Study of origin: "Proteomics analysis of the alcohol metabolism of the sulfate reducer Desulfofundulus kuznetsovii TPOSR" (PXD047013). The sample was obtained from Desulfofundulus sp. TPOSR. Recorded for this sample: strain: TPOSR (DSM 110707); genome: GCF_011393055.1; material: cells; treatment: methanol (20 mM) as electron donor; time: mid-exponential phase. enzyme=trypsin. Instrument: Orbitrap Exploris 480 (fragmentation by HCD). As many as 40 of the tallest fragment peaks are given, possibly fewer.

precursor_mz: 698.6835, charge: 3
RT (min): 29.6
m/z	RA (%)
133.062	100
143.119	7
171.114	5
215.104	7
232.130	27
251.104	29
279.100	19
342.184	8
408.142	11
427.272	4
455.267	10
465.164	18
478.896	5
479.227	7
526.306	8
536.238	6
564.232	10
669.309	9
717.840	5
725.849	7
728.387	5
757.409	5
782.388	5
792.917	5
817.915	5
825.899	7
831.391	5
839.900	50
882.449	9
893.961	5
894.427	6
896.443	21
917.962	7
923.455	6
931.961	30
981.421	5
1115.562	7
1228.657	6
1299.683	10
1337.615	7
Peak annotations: y1 +N (133.062); y2 +V (232.130); b2 +DY (279.100); b3 +E (408.142); b4 +G (465.164); b5 +V (564.232); b9 (981.421); b12 +KPM (1337.615); b12^2 (669.309); b13^2 +P (717.840); b15^2 +PF (839.900); b16^2 +I (896.443); b17^2 +A (931.961); y2-17 (215.104); b15-17^2 (831.391); a2 (251.104); a5 (536.238); int. AV-28 (143.119); int. AV (171.114); int. PPF (342.184); int. PPFI (455.267); int. PPFIA (526.306)
Interpretation: DYEGVDKSSKPMPPFIAVN
Probability correct: 0.99
Elemental formula: C94H144N22O30S
Share of listed intensity explained: 78%
Measured neutral mass: 2093.029 Da
Termini: one end was not made by the enzyme
Order not shown by the fragments: D1-Y2, D6-S9, K10-M12, P14-F15